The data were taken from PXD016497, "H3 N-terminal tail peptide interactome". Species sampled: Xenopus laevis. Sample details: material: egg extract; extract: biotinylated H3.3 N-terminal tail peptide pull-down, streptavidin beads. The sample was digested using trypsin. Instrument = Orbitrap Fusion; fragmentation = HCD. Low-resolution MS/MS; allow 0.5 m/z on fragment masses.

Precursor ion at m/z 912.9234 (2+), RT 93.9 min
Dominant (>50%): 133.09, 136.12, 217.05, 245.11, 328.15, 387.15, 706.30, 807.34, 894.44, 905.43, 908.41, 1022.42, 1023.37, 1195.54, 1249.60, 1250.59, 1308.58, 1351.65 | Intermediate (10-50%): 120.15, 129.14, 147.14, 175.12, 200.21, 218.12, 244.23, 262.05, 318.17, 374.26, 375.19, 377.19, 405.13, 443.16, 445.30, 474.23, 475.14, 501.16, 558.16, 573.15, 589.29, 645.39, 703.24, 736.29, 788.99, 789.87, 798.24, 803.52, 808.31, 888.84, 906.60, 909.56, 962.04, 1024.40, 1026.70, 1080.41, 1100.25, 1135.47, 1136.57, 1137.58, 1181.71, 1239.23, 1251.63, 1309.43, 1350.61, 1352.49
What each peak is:
ion	m/z
y1 +R	175.12
y3 +AE	375.19
y4 +V	474.23
y5 +D	589.29
y6 +F	736.29
y7 +A	807.34
y8 +T	908.41
y9 +N	1022.42
y10 +L	1135.47
y11 +N	1249.60
y12 +T	1350.61
b3 +DDP	328.15
b12	1351.65
b5-H2O	558.16
immonium F	120.15
y8+i	909.56
y9+i	1023.37
y11+i	1250.59
b12+i	1352.49
Interpretation: DDPFTNLNTAFDVAER (99%)
PTMs: none
Formula: C79H117N21O29
Precursor error: -0.2 ppm
Explained intensity: 35%
Backbone bonds with an ion: 12 of 15
Measured neutral mass: 1823.832 Da